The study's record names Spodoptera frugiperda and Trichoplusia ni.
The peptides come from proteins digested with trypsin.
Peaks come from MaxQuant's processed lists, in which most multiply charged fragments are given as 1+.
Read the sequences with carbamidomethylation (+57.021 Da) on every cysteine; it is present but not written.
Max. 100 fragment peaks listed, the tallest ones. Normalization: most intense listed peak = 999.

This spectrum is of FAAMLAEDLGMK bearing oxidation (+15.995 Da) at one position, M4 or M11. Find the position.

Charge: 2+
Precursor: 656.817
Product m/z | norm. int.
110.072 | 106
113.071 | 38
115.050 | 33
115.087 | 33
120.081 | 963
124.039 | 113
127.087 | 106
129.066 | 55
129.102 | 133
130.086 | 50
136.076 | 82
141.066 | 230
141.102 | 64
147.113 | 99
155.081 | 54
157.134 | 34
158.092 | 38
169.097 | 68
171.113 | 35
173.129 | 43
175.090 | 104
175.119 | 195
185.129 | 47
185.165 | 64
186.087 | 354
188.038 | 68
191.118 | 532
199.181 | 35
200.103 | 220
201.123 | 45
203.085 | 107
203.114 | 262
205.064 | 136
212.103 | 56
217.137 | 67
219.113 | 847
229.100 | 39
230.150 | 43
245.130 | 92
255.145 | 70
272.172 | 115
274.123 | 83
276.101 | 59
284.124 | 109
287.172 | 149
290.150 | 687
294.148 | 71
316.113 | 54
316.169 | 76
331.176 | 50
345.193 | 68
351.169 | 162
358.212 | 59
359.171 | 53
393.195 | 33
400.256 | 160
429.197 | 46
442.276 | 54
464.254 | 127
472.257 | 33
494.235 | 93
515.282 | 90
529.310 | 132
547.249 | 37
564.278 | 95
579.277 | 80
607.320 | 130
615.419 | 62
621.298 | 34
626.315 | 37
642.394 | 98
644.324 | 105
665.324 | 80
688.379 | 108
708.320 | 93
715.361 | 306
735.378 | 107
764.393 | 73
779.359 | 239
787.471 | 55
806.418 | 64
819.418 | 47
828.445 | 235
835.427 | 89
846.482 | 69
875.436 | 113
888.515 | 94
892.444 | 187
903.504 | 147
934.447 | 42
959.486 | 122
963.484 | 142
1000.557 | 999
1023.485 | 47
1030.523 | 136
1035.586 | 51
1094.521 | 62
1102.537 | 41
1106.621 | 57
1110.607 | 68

On the basis of y(3) at 351.169, y(7) at 779.359 and y(8) at 892.444, the site that fits is M11, not M4. The site turns out to be M11: FAAMLAEDLGM(ox)K.

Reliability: 0.99
Assignments:
m/z 120.081: F immonium
m/z 129.102: y(1)-H2O
m/z 130.086: y(1)-NH3
m/z 147.113: y(1)
m/z 191.118: a(2)
m/z 219.113: b(2)
m/z 230.150: y(2)-CH4SO
m/z 274.123: internal AAM
m/z 287.172: y(3)-CH4SO
m/z 290.150: b(3)
m/z 294.148: y(2)
m/z 316.113: internal AED
m/z 316.169: internal AML
m/z 351.169: y(3)
m/z 400.256: y(4)-CH4SO
m/z 429.197: internal LAED
m/z 464.254: y(4)
m/z 515.282: y(5)-CH4SO
m/z 579.277: y(5)
m/z 644.324: y(6)-CH4SO
m/z 708.320: y(6)
m/z 715.361: y(7)-CH4SO
m/z 779.359: y(7)
m/z 828.445: y(8)-CH4SO
m/z 892.444: y(8)
m/z 959.486: y(9)-CH4SO
m/z 1023.485: y(9)
m/z 1030.523: y(10)-CH4SO
m/z 1094.521: y(10)